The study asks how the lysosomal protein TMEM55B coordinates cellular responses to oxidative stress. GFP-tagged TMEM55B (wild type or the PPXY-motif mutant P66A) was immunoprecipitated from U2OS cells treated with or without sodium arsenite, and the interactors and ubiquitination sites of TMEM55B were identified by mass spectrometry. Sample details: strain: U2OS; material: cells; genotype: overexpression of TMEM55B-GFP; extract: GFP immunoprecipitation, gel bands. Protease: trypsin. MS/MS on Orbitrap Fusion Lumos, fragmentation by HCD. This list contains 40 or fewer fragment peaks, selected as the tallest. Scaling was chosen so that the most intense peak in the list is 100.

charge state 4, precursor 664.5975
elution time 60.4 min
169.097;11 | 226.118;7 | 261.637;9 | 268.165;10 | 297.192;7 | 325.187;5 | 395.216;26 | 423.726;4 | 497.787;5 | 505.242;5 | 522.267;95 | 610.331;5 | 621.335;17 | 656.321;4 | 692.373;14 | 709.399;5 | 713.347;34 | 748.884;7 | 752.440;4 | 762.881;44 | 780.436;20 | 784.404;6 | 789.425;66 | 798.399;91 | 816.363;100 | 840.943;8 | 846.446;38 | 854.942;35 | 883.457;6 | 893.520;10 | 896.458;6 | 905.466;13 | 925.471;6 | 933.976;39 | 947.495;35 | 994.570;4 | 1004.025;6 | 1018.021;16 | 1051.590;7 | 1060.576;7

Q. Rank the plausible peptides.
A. {"RTQWEDPRLENVAITGPAVPYSR": "99%"}

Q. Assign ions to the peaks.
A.
  816.363 b6
  522.267 y4
  798.399 b13^2
  789.425 y7
  762.881 b12^2
  933.976 b16^2
  846.446 y8
  947.495 y9
  854.942 b14^2
  713.347 b11^2
  395.216 y7^2
  621.335 y5
  1018.021 b18^2
  692.373 y6
  905.466 b15^2
  169.097 int(PA)
  268.165 int(PAV)
  261.637 y4^2
  1060.576 y10
  226.118 int(GPA)
  925.471 b16-NH3^2
  896.458 b15-H2O^2
  709.399 int(PRLENV)
  325.187 int(GPAV)
  505.242 y4-NH3
  610.331 int(PRLEN)
  423.726 y8^2
  656.321 b10^2

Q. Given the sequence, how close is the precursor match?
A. Computed m/z 664.5964, giving +1.7 ppm error.